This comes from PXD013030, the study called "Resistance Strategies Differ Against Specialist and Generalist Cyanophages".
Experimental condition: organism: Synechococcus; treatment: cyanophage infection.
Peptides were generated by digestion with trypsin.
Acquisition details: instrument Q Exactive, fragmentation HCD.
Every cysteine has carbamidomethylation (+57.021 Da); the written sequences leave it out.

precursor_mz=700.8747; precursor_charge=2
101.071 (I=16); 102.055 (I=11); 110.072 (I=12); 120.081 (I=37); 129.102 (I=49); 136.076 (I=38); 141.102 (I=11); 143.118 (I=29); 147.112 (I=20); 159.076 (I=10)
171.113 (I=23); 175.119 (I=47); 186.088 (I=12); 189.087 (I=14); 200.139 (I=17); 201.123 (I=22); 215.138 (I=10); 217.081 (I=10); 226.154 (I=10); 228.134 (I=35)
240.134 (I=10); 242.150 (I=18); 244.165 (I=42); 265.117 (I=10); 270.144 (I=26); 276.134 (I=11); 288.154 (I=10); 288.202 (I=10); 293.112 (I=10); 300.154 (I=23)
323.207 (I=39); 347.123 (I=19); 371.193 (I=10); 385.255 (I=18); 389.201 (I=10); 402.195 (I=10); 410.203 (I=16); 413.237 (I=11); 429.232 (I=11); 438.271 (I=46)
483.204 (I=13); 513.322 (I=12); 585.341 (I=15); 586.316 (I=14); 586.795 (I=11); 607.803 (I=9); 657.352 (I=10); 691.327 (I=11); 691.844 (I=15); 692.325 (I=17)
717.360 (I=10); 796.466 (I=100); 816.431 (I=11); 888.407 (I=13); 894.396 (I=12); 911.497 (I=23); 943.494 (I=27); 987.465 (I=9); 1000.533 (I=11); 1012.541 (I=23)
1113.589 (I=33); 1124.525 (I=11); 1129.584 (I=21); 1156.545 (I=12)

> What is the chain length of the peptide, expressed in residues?
Its length is 13 residues.

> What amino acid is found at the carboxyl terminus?
Arginine (R).

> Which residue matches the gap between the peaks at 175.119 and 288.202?
The gap comes to 113.083. The residue that fits is leucine or isoleucine (L/I), residue mass 113.084.

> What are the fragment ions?
175.119 -> y1 | 288.202 -> y2 | 385.255 -> y3 | 796.466 -> y7 | 911.497 -> y8 | 1012.541 -> y9 | 1113.589 -> y10 | 189.087 -> b2 | 288.154 -> b3 | 389.201 -> b4 | 270.144 -> b3-H2O | 371.193 -> b4-H2O | 438.271 -> int. VQPL | 101.071 -> immonium Q

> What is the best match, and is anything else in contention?
TSVTTDPSVQPLR
Estimated confidence: 99%
Not ruled out: n/a

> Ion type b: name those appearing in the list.
b2, b3 and b4.

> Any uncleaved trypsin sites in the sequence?
None were missed.